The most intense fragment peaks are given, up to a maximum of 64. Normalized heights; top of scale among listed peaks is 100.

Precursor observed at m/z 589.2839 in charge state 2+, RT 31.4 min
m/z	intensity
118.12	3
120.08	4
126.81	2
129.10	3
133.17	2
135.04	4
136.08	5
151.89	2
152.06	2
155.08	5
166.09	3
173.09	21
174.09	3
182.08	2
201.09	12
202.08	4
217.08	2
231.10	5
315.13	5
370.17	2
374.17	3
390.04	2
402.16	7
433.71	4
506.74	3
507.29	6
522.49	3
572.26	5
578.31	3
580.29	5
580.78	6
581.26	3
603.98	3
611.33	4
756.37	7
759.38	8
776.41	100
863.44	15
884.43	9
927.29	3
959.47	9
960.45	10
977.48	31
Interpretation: AENSPTRQQF
Posterior probability: 99%
Next best: n/a
Mods: none
Precursor mass error: +0.8 ppm
Matched intensity: 80%
Bonds covered: 7 of 9
Protein match: ATP-dependent RNA helicase DDX42 (DDX42, Q86XP3)
Organism: Homo sapiens
Peak labels: 776.41 [y6]; 977.48 [y8]; 173.09 [a2]; 863.44 [y7]; 201.09 [b2]; 960.45 [y8-NH3]; 884.43 [b8]; 959.47 [y8-H2O]; 759.38 [y6-NH3]; 402.16 [b4]; 756.37 [b7]; 580.78 [precursor-NH3²⁺]; 315.13 [b3]; 202.08 [internal-NS]; 611.33 [internal-PTRQQ]; 120.08 [Imm-F]; 433.71 [b8-H2O²⁺]; 166.09 [y1]; 506.74 [b9²⁺]; 578.31 [y4]; 174.09 [internal-NS-CO]; 374.17 [a4]; 370.17 [b7-NH3²⁺]

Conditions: The sample comes from Homo sapiens. Recorded for this sample: material: primary tumor tissue (rectum); clinical group: rectum adenocarcinoma; extract: HLA class I peptides (W6/32 immunoprecipitation). The peptides were measured without protease digestion. Mass spectrometer used: Orbitrap Ascend.